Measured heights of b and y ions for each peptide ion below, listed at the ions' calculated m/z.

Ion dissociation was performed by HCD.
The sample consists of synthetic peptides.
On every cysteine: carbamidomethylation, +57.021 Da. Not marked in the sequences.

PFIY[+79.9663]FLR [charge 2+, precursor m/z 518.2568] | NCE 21
175.119 | 10 <y1>;
245.128 | 56 <b2>;
288.203 | 6 <y2>;
358.213 | 15 <b3>;
435.271 | 3 <y3>;
469.730 | 19 <y6^2>;
601.242 | 4 <b4>;
678.301 | 40 <y4>;
748.311 | 4 <b5>;
791.385 | 100 <y5>;
861.395 | 6 <b6>;
938.454 | 48 <y6>

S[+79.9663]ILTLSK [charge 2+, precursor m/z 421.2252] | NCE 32
147.113 | 13 <y1>;
234.145 | 48 <y2>;
281.090 | 2 <b2>;
281.184 | 2 <y5^2>;
347.229 | 26 <y3>;
448.277 | 54 <y4>;
561.361 | 100 <y5>;
674.445 | 9 <y6>

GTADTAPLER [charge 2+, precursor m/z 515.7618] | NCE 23
159.076 | 26 <b2>;
175.119 | 4 <y1>;
230.114 | 5 <b3>;
304.162 | 2 <y2>;
343.695 | 3 <y6^2>;
345.140 | 20 <b4>;
401.209 | 1 <y7^2>;
417.246 | 2 <y3>;
436.727 | 11 <y8^2>;
446.188 | 18 <b5>;
487.251 | 4 <y9^2>;
514.298 | 100 <y4>;
517.225 | 22 <b6>;
585.336 | 49 <y5>;
686.383 | 48 <y6>;
801.410 | 53 <y7>;
856.405 | 1 <b9>;
872.447 | 45 <y8>

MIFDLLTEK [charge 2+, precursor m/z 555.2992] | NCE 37
147.113 | 52 <y1>;
245.132 | 45 <b2>;
276.155 | 23 <y2>;
377.203 | 86 <y3>;
490.287 | 36 <y4>;
603.371 | 43 <y5>;
718.398 | 35 <y6>;
865.467 | 100 <y7>;
978.551 | 11 <y8>

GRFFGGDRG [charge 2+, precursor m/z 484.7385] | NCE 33
214.130 | 30 <b2>;
232.140 | 71 <y2>;
347.167 | 2 <y3>;
361.198 | 9 <b3>;
378.177 | 4 <y7^2>;
404.189 | 13 <y4>;
447.222 | 21 <b8^2>;
456.228 | 77 <y8^2>;
461.210 | 82 <y5>;
508.267 | 19 <b4>;
565.288 | 15 <b5>;
608.279 | 78 <y6>;
622.310 | 20 <b6>;
737.337 | 80 <b7>;
755.347 | 100 <y7>

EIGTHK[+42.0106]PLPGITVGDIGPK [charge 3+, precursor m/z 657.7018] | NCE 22
147.113 | 5 <y1>;
243.134 | 5 <b2>;
393.721 | 5 <y8^2>;
459.756 | 33 <b8^2>;
527.301 | 100 <y11^2>;
536.793 | 20 <b10^2>;
586.320 | 46 <y6>;
593.335 | 38 <b11^2>;
643.859 | 27 <b12^2>;
685.388 | 28 <y7>;
785.951 | 4 <y15^2>;
786.436 | 73 <y8>;
864.470 | 7 <b17^2>;
864.986 | 26 <y17^2>;
899.520 | 7 <y9>;
918.504 | 54 <b8>;
956.541 | 19 <y10>;
1053.594 | 57 <y11>;
1072.579 | 7 <b10>

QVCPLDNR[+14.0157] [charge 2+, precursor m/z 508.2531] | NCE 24
189.135 | 2 <y1>;
228.134 | 20 <b2>;
303.178 | 24 <y2>;
314.674 | 28 <y5^2>;
388.165 | 12 <b3>;
394.690 | 42 <y6^2>;
418.204 | 12 <y3>;
444.224 | 1 <y7^2>;
531.289 | 5 <y4>;
628.341 | 100 <y5>;
713.329 | 1 <b6>;
788.372 | 50 <y6>;
887.440 | 2 <y7>

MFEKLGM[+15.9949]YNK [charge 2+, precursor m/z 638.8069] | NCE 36
147.113 | 92 <y1>;
261.156 | 93 <y2>;
279.116 | 100 <b2>;
408.159 | 42 <b3>;
424.219 | 65 <y3>;
435.231 | 9 <y7^2>;
499.752 | 7 <y8^2>;
573.287 | 10 <y9^2>;
628.276 | 92 <y5>;
649.338 | 34 <b5>;
706.359 | 9 <b6>;
741.360 | 88 <y6>;
869.455 | 51 <y7>;
998.498 | 36 <y8>;
1145.566 | 7 <y9>

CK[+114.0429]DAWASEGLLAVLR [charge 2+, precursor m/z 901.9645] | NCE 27
175.119 | 11 <y1>;
288.203 | 12 <y2>;
387.271 | 12 <y3>;
403.176 | 25 <b2>;
458.309 | 19 <y4>;
518.203 | 21 <b3>;
571.393 | 14 <y5>;
589.240 | 25 <b4>;
741.498 | 18 <y7>;
775.319 | 31 <b5>;
846.356 | 22 <b6>;
957.573 | 51 <y9>;
1028.610 | 100 <y10>;
1062.431 | 7 <b8>;
1214.689 | 49 <y11>;
1232.536 | 7 <b10>;
1285.726 | 21 <y12>;
1400.753 | 44 <y13>

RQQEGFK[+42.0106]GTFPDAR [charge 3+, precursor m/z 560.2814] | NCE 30
175.119 | 2 <y1>;
229.622 | 6 <y4^2>;
246.156 | 27 <y2>;
285.167 | 1 <b2>;
300.148 | 1 <b5^2>;
303.156 | 3 <y5^2>;
361.183 | 2 <y3>;
413.226 | 3 <b3>;
458.236 | 34 <y4>;
458.735 | 4 <b7^2>;
467.243 | 3 <y8^2>;
487.246 | 2 <b8^2>;
537.770 | 1 <b9^2>;
542.268 | 5 <b4>;
599.290 | 12 <b5>;
605.304 | 13 <y5>;
706.352 | 8 <y6>;
746.358 | 25 <b6>;
763.373 | 100 <y7>;
916.464 | 9 <b7>;
933.479 | 5 <y8>;
973.485 | 4 <b8>;
1074.533 | 3 <b9>;
1221.601 | 1 <b10>